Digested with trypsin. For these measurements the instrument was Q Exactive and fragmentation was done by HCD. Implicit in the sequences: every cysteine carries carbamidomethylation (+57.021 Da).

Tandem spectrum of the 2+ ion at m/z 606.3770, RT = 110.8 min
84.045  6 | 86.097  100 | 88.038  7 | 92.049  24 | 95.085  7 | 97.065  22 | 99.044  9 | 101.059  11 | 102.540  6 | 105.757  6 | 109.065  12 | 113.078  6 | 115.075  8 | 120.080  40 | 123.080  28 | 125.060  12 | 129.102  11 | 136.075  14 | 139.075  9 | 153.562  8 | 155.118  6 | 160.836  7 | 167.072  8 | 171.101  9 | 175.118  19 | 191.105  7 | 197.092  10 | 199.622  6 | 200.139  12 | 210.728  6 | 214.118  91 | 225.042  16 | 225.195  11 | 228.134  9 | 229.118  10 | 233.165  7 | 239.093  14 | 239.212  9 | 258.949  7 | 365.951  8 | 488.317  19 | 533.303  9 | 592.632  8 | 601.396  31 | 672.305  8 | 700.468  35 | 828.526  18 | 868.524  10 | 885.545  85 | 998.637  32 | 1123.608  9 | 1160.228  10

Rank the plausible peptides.
VNIGQVLISIR 0.99

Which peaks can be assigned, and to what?
ion	m/z
y1	175.118
y4	488.317
y5	601.396
y6	700.468
y7	828.526
y8	885.545
y9	998.637
b2	214.118
y8-17	868.524
b2-17	197.092
NI-28 internal	200.139
NI internal	228.134
immonium Q-17	84.045
immonium L/I	86.097

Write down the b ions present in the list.
b2.

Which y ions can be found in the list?
y1, y4, y5, y6, y7, y8 and y9.

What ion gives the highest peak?
m/z 86.097 is assigned as immonium L/I, that is, the immonium ion of leucine or isoleucine.